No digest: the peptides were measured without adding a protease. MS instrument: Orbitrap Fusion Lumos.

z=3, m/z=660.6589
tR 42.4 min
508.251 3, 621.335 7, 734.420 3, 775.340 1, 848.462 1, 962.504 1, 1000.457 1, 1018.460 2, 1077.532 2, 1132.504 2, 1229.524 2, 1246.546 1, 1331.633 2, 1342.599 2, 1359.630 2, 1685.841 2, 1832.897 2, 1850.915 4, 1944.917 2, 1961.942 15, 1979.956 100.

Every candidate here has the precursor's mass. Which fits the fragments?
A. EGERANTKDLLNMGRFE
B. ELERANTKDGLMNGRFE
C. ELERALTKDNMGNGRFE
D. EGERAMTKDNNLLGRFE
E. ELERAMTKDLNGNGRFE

Best fit: D
Matched b and y ions per candidate: 4 for A, 4 for B, 4 for C, 14 for D and 4 for E.

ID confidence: high, 99%
Labelled peaks:
508.251 y4
621.335 y5
734.420 y6
848.462 y7
962.504 y8
1077.532 y9
1850.915 y16
775.340 b7
1018.460 b9
1132.504 b10
1246.546 b11
1359.630 b12
1685.841 b15
1832.897 b16
1000.457 b9-18
1229.524 b11-17
1342.599 b12-17
1331.633 a12
1979.956 precursor